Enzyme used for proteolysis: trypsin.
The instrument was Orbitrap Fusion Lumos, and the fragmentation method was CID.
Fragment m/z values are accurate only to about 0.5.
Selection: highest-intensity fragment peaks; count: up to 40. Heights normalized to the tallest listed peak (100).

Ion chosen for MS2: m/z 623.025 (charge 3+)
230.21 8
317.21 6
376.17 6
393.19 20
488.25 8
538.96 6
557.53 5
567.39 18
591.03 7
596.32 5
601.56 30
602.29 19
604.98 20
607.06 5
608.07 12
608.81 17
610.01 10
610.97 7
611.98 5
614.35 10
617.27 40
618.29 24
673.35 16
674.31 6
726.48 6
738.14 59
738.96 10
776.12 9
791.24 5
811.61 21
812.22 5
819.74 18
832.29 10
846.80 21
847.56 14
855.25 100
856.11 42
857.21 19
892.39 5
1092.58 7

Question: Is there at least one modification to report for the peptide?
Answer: Yes, it bears a TMT 6/10/11-plex tag on the N-terminus and a TMT 6/10/11-plex tag on K5.

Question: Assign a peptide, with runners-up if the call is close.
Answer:
- (tmt)-SVSDK(tmt)TGLVEFAR - 99%

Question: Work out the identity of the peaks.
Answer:
738.14  b10++
617.27  parent-H2O+++
846.80  b12++
811.61  b11++
393.19  y3
567.39  b7++
673.35  b9++
776.12  y12++
488.25  b5++
538.96  b6++
726.48  y11++
317.21  b1
376.17  y3-NH3
791.24  y7
892.39  y8